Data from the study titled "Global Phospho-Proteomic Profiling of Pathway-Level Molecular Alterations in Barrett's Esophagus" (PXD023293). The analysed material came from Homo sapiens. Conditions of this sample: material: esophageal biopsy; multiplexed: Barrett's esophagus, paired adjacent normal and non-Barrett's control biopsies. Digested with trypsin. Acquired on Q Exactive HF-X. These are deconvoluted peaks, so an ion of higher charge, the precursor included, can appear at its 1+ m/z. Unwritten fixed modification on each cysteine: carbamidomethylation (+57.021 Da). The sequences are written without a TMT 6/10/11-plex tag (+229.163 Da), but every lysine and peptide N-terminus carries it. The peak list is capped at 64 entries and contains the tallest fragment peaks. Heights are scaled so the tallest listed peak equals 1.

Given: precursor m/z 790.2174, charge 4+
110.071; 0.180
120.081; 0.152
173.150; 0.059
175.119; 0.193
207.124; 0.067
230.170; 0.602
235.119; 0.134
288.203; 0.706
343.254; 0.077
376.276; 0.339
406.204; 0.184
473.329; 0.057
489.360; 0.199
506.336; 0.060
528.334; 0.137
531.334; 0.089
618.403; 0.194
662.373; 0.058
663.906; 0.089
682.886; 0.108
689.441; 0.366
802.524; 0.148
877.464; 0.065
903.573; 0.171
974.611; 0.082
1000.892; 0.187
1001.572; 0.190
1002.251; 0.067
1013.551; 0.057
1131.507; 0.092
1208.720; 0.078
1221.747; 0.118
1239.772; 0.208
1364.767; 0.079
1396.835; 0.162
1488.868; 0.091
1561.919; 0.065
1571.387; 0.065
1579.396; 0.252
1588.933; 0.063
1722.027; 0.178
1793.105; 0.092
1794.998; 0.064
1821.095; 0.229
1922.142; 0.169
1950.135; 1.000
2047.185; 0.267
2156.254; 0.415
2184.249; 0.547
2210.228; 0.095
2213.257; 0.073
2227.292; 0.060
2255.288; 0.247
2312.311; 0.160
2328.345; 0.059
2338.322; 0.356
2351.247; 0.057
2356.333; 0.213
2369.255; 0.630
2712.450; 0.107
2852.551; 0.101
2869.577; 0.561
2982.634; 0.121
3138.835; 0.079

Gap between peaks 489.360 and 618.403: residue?
Between the peaks lies a gap of 129.043, matching glutamate (E), for which the residue mass is 129.043.

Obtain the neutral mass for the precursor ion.
The calculation (m/z − 1.00728) × 4 returns 3156.840 Da.

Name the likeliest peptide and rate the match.
EKLCFLDKVEPHATIAEIK
Chance of being right: 99%

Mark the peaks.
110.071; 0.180 H immonium
120.081; 0.152 F immonium
173.150; 0.059 none
175.119; 0.193 none
207.124; 0.067 internal PH-CO
230.170; 0.602 intact tag
235.119; 0.134 internal PH
288.203; 0.706 none
343.254; 0.077 none
376.276; 0.339 y1
406.204; 0.184 none
473.329; 0.057 none
489.360; 0.199 y2
506.336; 0.060 none
528.334; 0.137 none
531.334; 0.089 none
618.403; 0.194 y3
662.373; 0.058 none
663.906; 0.089 none
682.886; 0.108 b7 2+
689.441; 0.366 y4
802.524; 0.148 y5
877.464; 0.065 none
903.573; 0.171 y6
974.611; 0.082 y7
1000.892; 0.187 none
1001.572; 0.190 none
1002.251; 0.067 none
1013.551; 0.057 none
1131.507; 0.092 none
1208.720; 0.078 y9
1221.747; 0.118 none
1239.772; 0.208 none
1364.767; 0.079 b7
1396.835; 0.162 none
1488.868; 0.091 none
1561.919; 0.065 none
1571.387; 0.065 none
1579.396; 0.252 none
1588.933; 0.063 none
1722.027; 0.178 b8
1793.105; 0.092 a9
1794.998; 0.064 none
1821.095; 0.229 b9
1922.142; 0.169 a10
1950.135; 1.000 b10
2047.185; 0.267 b11
2156.254; 0.415 a12
2184.249; 0.547 b12
2210.228; 0.095 none
2213.257; 0.073 none
2227.292; 0.060 a13
2255.288; 0.247 b13
2312.311; 0.160 none
2328.345; 0.059 a14
2338.322; 0.356 b14-H2O
2351.247; 0.057 none
2356.333; 0.213 b14
2369.255; 0.630 none
2712.450; 0.107 none
2852.551; 0.101 none
2869.577; 0.561 none
2982.634; 0.121 none
3138.835; 0.079 none

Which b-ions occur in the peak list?
b7, b8, b9, b10, b11, b12, b13 and b14.

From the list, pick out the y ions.
y1, y2, y3, y4, y5, y6, y7 and y9.

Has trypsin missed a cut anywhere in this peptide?
Cleavage was missed after K2 and K8, for a total of 2.